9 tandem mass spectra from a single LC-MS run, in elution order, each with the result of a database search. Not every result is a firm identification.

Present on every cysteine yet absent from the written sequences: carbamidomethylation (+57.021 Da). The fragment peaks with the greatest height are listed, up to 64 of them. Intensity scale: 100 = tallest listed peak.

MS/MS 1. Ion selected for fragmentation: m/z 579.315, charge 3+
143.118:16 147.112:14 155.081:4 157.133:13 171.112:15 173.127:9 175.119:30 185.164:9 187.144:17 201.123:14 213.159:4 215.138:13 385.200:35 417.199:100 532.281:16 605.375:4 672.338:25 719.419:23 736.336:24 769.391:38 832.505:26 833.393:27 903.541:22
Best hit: VAIIHAGGLAPGM[Oxidation]NTAAR
How sure: more likely than not, 80%
Other possibilities: VAILHAGGLAPGM[Oxidation]NTAAR - less likely, 10%
These differ only by I and L, which have the same mass.
Marked peaks (top candidate):
143.118 16 a2
147.112 14 ?
155.081 4 PG internal
157.133 13 ?
171.112 15 b2
173.127 9 ?
175.119 30 y1
185.164 9 ?
187.144 17 ?
201.123 14 ?
213.159 4 ?
215.138 13 ?
385.200 35 y8-CH4SO^2+
417.199 100 y8^2+
532.281 16 y5
605.375 4 b6
672.338 25 y7-CH4SO
719.419 23 b8
736.336 24 y7
769.391 38 y8-CH4SO
832.505 26 b9
833.393 27 y8
903.541 22 b10

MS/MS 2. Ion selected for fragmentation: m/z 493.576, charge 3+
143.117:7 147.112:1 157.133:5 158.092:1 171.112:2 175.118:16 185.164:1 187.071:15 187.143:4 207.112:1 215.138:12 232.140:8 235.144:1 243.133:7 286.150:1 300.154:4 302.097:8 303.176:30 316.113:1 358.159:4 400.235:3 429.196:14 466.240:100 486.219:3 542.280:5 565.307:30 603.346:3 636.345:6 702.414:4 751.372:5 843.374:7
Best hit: IEDELGDAAVYAGR
How sure: almost certain, 98%
Other possibilities: none found
Formula: C63H99N17O24
Theoretical neutral mass: 1477.7049 Da
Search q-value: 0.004
Order not fixed by the main ion series: I1-E2, E4-A8
Marked peaks:
143.117 7 LG-CO internal
147.112 1 ?
157.133 5 ?
158.092 1 y1-NH3
171.112 2 LG internal
175.118 16 y1
185.164 1 ?
187.071 15 DA internal
187.143 4 ?
207.112 1 ?
215.138 12 a2
232.140 8 y2
235.144 1 ?
243.133 7 b2
286.150 1 y3-NH3
300.154 4 ELG internal
302.097 8 ?
303.176 30 y3
316.113 1 ?
358.159 4 b3
400.235 3 ?
429.196 14 ?
466.240 100 y4
486.219 3 ?
542.280 5 ?
565.307 30 y5
603.346 3 ?
636.345 6 y6
702.414 4 ?
751.372 5 ?
843.374 7 b8

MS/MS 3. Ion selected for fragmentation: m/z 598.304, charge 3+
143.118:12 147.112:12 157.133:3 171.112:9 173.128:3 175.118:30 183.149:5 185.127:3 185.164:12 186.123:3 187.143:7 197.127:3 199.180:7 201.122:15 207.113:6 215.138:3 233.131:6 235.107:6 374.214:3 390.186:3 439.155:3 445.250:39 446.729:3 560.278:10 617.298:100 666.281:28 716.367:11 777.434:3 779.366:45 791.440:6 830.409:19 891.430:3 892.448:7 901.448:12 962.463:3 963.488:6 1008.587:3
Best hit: DGHEVQLLANVGDAAGAR
How sure: almost certain, 99%
Other possibilities: none found
Formula: C74H121N25O27
Theoretical neutral mass: 1791.8864 Da
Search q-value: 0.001
Order not fixed by the main ion series: D1-E4, V5-Q6, A15-A17
Marked peaks:
143.118 12 ?
147.112 12 ?
157.133 3 LA-CO internal
171.112 9 ?
173.128 3 ?
175.118 30 y1
183.149 5 ?
185.127 3 LA internal
185.164 12 ?
186.123 3 ?
187.143 7 ?
197.127 3 ?
199.180 7 ?
201.122 15 ?
207.113 6 ?
215.138 3 ?
233.131 6 ?
235.107 6 ?
374.214 3 y4
390.186 3 b7^2+
439.155 3 b4
445.250 39 y5
446.729 3 b8^2+
560.278 10 y6
617.298 100 y7
666.281 28 b6
716.367 11 y8
777.434 3 ?
779.366 45 b7
791.440 6 ?
830.409 19 y9
891.430 3 ?
892.448 7 b8
901.448 12 y10
962.463 3 ?
963.488 6 b9
1008.587 3 ?

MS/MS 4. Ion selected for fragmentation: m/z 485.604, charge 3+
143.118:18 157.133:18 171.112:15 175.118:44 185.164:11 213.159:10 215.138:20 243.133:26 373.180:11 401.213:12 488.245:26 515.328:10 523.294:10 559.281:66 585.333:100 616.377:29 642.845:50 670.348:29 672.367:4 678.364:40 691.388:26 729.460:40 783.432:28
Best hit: VADLRDIIASPER
How sure: almost certain, 99%
Other possibilities: none found
Formula: C62H107N19O21
Theoretical neutral mass: 1453.7889 Da
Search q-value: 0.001
Order not fixed by the main ion series: L4-D6, P11-E12
Marked peaks:
143.118 18 a2
157.133 18 ?
171.112 15 b2
175.118 44 y1
185.164 11 ?
213.159 10 ?
215.138 20 ?
243.133 26 ?
373.180 11 ?
401.213 12 y3
488.245 26 y4
515.328 10 ?
523.294 10 ?
559.281 66 y5
585.333 100 y10^2+
616.377 29 ?
642.845 50 y11^2+
670.348 29 b6
672.367 4 y6
678.364 40 y12^2+
691.388 26 ?
729.460 40 ?
783.432 28 b7

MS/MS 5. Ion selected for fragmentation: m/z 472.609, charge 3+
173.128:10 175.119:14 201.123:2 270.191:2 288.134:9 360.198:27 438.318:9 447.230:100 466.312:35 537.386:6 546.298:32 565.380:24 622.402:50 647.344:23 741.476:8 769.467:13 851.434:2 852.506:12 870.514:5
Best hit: RLPVVGFTVSGGAR
How sure: almost certain, 99%
Other possibilities: none found
Formula: C63H106N20O17
Theoretical neutral mass: 1414.8045 Da
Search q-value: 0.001
Order not fixed by the main ion series: R1-L2, P3-V4, G11-A13
Marked peaks:
173.128 10 TV-CO internal
175.119 14 y1
201.123 2 TV internal
270.191 2 b2
288.134 9 ?
360.198 27 y4
438.318 9 a4
447.230 100 y5
466.312 35 b4
537.386 6 a5
546.298 32 y6
565.380 24 b5
622.402 50 b6
647.344 23 y7
741.476 8 a7
769.467 13 b7
851.434 2 y9
852.506 12 b8-H2O
870.514 5 b8

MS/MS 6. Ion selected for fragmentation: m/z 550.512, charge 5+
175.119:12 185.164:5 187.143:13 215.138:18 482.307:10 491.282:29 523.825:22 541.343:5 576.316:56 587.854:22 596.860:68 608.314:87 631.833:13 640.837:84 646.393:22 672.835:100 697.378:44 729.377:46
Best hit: RQAKPVIVATQVLESM[Oxidation]IQNPRPTR
How sure: highly likely, 90%
Other possibilities: none found
Formula: C118H206N38O35S
Theoretical neutral mass: 2747.5229 Da
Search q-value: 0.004
Order not fixed by the main ion series: R1-A9, T10-Q11, S15-M16, I17-T23
Marked peaks:
175.119 12 y1
185.164 5 ?
187.143 13 ?
215.138 18 ?
482.307 10 b9^2+
491.282 29 y8^2+
523.825 22 b10-H2O^2+
541.343 5 ?
576.316 56 y10-CH4SO^2+
587.854 22 b11-H2O^2+
596.860 68 b11^2+
608.314 87 y10^2+
631.833 13 ?
640.837 84 y11-CH4SO^2+
646.393 22 b12^2+
672.835 100 y11^2+
697.378 44 y12-CH4SO^2+
729.377 46 y12^2+

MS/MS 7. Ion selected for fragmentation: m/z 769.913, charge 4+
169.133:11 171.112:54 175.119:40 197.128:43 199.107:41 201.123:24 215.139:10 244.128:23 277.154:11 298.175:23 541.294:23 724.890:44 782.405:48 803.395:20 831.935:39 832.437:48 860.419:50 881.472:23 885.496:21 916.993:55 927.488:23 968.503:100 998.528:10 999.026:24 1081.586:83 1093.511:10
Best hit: VPTPTGSLTNLYAVVDKKVTVDEVNAAM[Oxidation]K
How sure: highly likely, 90%
Other possibilities: none found
Formula: C135H226N34O45S
Theoretical neutral mass: 3075.6162 Da
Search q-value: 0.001
Order not fixed by the main ion series: V1-P2, P4-N10, K17-V19, T20-K29
Marked peaks:
169.133 11 a2
171.112 54 AV internal
175.119 40 ?
197.128 43 b2
199.107 41 PT internal
201.123 24 SL internal
215.139 10 LT internal
244.128 23 DK internal
277.154 11 LY internal
298.175 23 b3
541.294 23 ?
724.890 44 y13^2+
782.405 48 y14^2+
803.395 20 ?
831.935 39 y15^2+
832.437 48 y15^2+ isotope
860.419 50 ?
881.472 23 y16^2+
885.496 21 ?
916.993 55 y17^2+
927.488 23 ?
968.503 100 b10
998.528 10 y18^2+
999.026 24 ?
1081.586 83 b11
1093.511 10 y10

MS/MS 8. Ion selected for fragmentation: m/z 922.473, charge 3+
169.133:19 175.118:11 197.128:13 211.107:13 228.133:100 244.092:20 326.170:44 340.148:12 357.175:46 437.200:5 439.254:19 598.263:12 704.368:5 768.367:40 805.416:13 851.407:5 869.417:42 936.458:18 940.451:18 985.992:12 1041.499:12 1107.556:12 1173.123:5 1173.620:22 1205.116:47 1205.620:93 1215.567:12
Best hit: LNEPVEIVGIKDTQTSTATGIEM[Oxidation]FR
How sure: highly likely, 90%
Other possibilities: none found
Formula: C119H197N31O42S
Theoretical neutral mass: 2764.3953 Da
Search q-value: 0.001
Order not fixed by the main ion series: L1-N2, P4-I7, G9-I10, K11-S16, G20-I21, E22-F24
Marked peaks:
169.133 19 PV-CO internal
175.118 11 y1
197.128 13 PV internal
211.107 13 b2-NH3
228.133 100 b2
244.092 20 NE internal
326.170 44 EPV internal
340.148 12 b3-NH3
357.175 46 b3
437.200 5 b4-NH3
439.254 19 PVEI internal
598.263 12 y4
704.368 5 y6-CH4SO
768.367 40 y6
805.416 13 y7-CH4SO
851.407 5 y15^2+
869.417 42 y7
936.458 18 y17^2+
940.451 18 y8
985.992 12 y18^2+
1041.499 12 y9
1107.556 12 ?
1173.123 5 y22-CH4SO^2+
1173.620 22 ?
1205.116 47 y22^2+
1205.620 93 y22^2+ isotope
1215.567 12 ?

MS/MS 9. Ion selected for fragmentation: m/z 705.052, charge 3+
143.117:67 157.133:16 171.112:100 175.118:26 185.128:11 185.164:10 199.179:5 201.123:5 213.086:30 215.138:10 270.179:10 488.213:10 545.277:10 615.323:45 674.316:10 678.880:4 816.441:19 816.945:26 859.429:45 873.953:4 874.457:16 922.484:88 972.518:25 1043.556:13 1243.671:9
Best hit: AVVPDFQLSLAIGKEGQNAR
How sure: almost certain, 99%
Other possibilities: none found
Formula: C93H153N27O29
Theoretical neutral mass: 2112.1328 Da
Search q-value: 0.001
Order not fixed by the main ion series: A1-V2, F6-Q7, S9-L10, G13-K14, G16-A19
Marked peaks:
143.117 67 a2
157.133 16 LA-CO internal
171.112 100 b2
175.118 26 y1
185.128 11 LA internal
185.164 10 ?
199.179 5 ?
201.123 5 LS internal
213.086 30 PD internal
215.138 10 ?
270.179 10 b3
488.213 10 PDFQ internal
545.277 10 y5
615.323 45 y17^3+
674.316 10 y6
678.880 4 y13^2+
816.441 19 y15^2+
816.945 26 y15^2+ isotope
859.429 45 y8
873.953 4 y16^2+
874.457 16 ?
922.484 88 y17^2+
972.518 25 y9
1043.556 13 y10
1243.671 9 y12

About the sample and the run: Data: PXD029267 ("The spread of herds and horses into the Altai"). Sample details: organism: Homo sapiens; material: dental calculus (ancient). The enzyme used for digestion was trypsin. For these measurements the instrument was Q Exactive HF.